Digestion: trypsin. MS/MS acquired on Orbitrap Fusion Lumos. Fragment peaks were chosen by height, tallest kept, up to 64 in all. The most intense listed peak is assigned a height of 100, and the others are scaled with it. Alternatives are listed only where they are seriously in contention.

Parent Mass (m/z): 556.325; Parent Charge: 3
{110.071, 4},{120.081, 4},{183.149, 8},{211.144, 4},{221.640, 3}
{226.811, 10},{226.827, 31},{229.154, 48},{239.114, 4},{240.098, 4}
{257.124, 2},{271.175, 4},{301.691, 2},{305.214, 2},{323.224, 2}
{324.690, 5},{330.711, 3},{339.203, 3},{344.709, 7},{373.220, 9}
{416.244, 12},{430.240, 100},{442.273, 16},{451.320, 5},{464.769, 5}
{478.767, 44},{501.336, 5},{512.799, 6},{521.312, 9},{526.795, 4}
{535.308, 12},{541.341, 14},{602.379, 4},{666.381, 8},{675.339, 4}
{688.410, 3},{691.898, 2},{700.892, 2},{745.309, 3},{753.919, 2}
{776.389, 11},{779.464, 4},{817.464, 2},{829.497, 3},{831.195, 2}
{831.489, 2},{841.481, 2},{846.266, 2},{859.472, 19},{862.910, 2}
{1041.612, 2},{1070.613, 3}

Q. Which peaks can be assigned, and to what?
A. 110.071 = imm(H), 120.081 = imm(F), 211.144 = y2-H2O, 221.640 = b1^2+, 229.154 = y2, 257.124 = internal-QQ, 271.175 = b2^2+, 305.214 = cleaved tag, 339.203 = y3-H2O, 344.709 = b3^2+, 373.220 = b4^2+, 430.240 = b5^2+, 442.273 = b1, 478.767 = b6^2+, 526.795 = b7-NH3^2+, 535.308 = b7^2+, 541.341 = b2, 688.410 = b3, 859.472 = b5

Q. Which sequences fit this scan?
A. [+304.2071]-HVFGNPLIQQPL
Confidence: 0.99
Competing matches: none